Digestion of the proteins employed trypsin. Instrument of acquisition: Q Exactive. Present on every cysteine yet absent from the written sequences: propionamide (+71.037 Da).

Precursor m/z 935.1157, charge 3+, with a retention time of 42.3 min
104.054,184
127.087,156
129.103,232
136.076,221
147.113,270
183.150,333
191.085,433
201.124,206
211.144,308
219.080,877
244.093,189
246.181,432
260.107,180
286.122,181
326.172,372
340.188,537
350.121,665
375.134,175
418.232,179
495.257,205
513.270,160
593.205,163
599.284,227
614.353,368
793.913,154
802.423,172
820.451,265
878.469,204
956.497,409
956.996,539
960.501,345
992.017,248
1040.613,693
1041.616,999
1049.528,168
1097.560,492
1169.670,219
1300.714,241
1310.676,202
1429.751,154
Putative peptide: M[+15.9949]AMQDLDAPIDYINVHGTSTPVGDVK
Conf.: highly likely, 90%
Also possible: MAM[+15.9949]QDLDAPIDYINVHGTSTPVGDVK, less likely, 5%
The site of the modification is ambiguous.
Mods: oxidation on M1 | Calculated monoisotopic mass: 2802.3204 Da | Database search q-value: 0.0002 | Order taken from the database: M1-A2, Q4-D5, P9-D11, Y12-I13, N14-V15, G17-T20, P21-V22, G23-D24
Explained peaks for the first candidate: 104.054 is imm(M); 129.103 is y1-H2O; 136.076 is imm(Y); 147.113 is y1; 183.150 is internal PI-CO; 191.085 is a2; 211.144 is internal PI; 219.080 is b2; 244.093 is internal QD; 246.181 is y2; 260.107 is internal MQ; 286.122 is b3-CH4SO; 326.172 is internal PID; 350.121 is b3; 375.134 is internal MQD; 418.232 is y4; 593.205 is b5; 614.353 is y6; 793.913 is y15(2+); 956.497 is y18(2+); 956.996 is y18(2+)+i; 960.501 is y10; 992.017 is y19(2+); 1049.528 is y20(2+); 1097.560 is y11; 1310.676 is y13